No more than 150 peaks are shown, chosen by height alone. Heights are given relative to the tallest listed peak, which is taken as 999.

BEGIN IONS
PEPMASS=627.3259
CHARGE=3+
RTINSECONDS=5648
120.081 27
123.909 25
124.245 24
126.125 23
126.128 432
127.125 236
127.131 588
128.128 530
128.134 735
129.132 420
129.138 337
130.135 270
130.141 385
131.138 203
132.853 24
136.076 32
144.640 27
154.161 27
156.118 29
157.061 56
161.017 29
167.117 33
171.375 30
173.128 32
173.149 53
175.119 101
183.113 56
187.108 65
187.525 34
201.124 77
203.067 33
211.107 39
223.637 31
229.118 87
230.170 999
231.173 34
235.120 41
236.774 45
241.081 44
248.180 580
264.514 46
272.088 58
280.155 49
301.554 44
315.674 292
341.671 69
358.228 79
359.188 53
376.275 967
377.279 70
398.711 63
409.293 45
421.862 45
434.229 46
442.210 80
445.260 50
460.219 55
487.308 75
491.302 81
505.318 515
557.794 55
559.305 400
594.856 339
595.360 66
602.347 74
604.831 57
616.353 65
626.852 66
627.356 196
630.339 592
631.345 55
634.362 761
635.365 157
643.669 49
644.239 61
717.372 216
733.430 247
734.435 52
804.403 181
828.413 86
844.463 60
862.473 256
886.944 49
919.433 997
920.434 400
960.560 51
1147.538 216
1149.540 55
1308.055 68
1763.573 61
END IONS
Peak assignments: 376.275 y_1, 505.318 y_2, 634.362 y_3, 733.430 y_4, 862.473 y_5, 358.228 b_1, 445.260 b_2, 559.305 b_3, 630.339 b_4, 717.372 b_5, 804.403 b_6, 919.433 b_7, 1147.538 b_9, 487.308 y_2-18, 616.353 y_3-18, 844.463 y_5-18, 602.347 a_4, 201.124 int. VE-28, 203.067 int. SD, 211.107 int. VE-18, 229.118 int. VE, 230.170 intact tag, 126.125 reporter ion, 126.128 reporter ion, 127.125 reporter ion, 127.131 reporter ion, 128.128 reporter ion, 128.134 reporter ion, 129.132 reporter ion, 129.138 reporter ion, 130.135 reporter ion, 130.141 reporter ion, 131.138 reporter ion, 231.173 intact tag 13C, 377.279 y_1 13C, 631.345 b_4 13C, 635.365 y_3 13C, 734.435 y_4 13C, 920.434 b_7 13C
Peptide call: [TMT6plex]-QSNASSDVEVEEK[TMT6plex]
Conf.: very strong
Mods: a TMT 6/10/11-plex tag on the N-terminus and a TMT 6/10/11-plex tag on K13; Calculated mass: 1878.9576 Da; Matched intensity: 76%; Bond coverage: 12 of 12; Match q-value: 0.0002; From protein: PC4 and SFRS1-interacting protein (PSIP1, O75475); Residues: 101-113; Protein's organism: Homo sapiens; Measured neutral mass: 1878.956 Da

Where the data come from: Material from Homo sapiens was analysed. Recorded for this sample: material: lung tissue; clinical group: never-smoker lung adenocarcinoma without EGFR or ALK alteration; extract: tryptic peptides, high-pH reversed-phase fraction, global proteome; fraction: 3. Digestion protease: trypsin. Mass spectrometer: Q Exactive. Fragmentation method: HCD.